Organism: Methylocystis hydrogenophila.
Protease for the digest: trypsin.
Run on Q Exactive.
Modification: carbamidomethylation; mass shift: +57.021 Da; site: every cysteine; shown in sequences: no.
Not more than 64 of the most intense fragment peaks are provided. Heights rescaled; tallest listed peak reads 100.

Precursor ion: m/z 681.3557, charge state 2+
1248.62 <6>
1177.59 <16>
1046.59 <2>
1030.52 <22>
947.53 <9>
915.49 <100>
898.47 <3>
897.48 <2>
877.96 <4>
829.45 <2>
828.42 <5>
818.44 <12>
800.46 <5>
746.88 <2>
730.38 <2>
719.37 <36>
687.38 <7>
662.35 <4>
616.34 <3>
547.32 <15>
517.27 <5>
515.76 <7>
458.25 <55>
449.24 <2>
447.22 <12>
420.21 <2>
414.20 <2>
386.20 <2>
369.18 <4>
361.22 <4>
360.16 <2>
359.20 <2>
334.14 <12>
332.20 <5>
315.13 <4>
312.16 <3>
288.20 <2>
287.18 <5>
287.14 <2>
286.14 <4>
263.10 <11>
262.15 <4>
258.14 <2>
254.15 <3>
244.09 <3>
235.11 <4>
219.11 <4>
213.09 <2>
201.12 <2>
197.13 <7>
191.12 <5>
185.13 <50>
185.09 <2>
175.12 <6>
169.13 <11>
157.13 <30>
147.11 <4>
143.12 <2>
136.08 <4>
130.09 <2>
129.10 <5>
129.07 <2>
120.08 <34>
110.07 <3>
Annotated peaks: y1 +R (175.12) | y2 +S (262.15) | y3 +V (361.22) | y5 +SV (547.32) | y6 +D (662.35) | y7 +G (719.37) | y8 +V (818.44) | y9 +P (915.49) | y9²⁺ (458.25) | y10 +D (1030.52) | y10²⁺ (515.76) | y11 +F (1177.59) | y12 +A (1248.62) | b2 +IA (185.13) | b3 +F (332.20) | b4 +D (447.22) | y9-H2O (897.48) | y9-NH3 (898.47) | y9-H2O²⁺ (449.24) | a2 (157.13) | int(PV-CO) (169.13) | int(AF-CO) (191.12) | int(PV) (197.13) | int(DP) (213.09) | int(AF) (219.11) | int(FD-CO) (235.11) | int(PVG) (254.15) | int(FD) (263.10) | int(DPV) (312.16) | int(AFD) (334.14) | int(FDP) (360.16) | int(DPVG) (369.18) | imm(F) (120.08)
Proposed sequence: IAFDPVGDSVVSR
Match confidence: 99%
Modified residues: none
Molecular formula: C60H96N16O20
Theoretical neutral mass: 1360.6987 Da
Matched intensity: 83%
Bonds covered: 11 of 12
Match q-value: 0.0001
Observed mass: 1360.697 Da
Residues the ladder does not order: S9-V10